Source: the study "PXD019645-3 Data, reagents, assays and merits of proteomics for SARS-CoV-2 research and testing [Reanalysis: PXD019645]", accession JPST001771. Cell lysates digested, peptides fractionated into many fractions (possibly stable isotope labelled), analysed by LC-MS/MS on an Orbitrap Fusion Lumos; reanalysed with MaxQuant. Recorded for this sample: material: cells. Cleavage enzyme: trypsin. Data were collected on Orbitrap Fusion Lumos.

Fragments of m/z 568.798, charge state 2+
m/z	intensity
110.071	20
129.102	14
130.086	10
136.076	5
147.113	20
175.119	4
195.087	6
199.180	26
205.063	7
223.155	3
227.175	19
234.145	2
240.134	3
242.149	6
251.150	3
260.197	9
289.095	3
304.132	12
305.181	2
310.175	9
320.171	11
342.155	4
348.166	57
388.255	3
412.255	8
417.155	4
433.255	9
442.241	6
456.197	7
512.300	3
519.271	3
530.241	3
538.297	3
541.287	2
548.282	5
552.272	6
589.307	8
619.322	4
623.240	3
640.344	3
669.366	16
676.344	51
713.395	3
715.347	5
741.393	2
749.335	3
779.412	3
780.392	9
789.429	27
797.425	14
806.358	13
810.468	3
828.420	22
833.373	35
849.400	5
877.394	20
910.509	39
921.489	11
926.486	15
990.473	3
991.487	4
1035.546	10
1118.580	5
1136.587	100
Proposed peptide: KM(ox)IETEELK, 90%
Mods: oxidation on M2
Theoretical neutral mass: 1135.5795 Da
Explained intensity: 26%
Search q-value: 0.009
Precursor neutral mass: 1135.581 Da
Annotation: 129.102 [y1-H2O]; 130.086 [y1-NH3]; 147.113 [y1]; 260.197 [y2]; 849.400 [a7]; 877.394 [b7]; 926.486 [b8-CH4SO]; 990.473 [b8]; 1136.587 [p]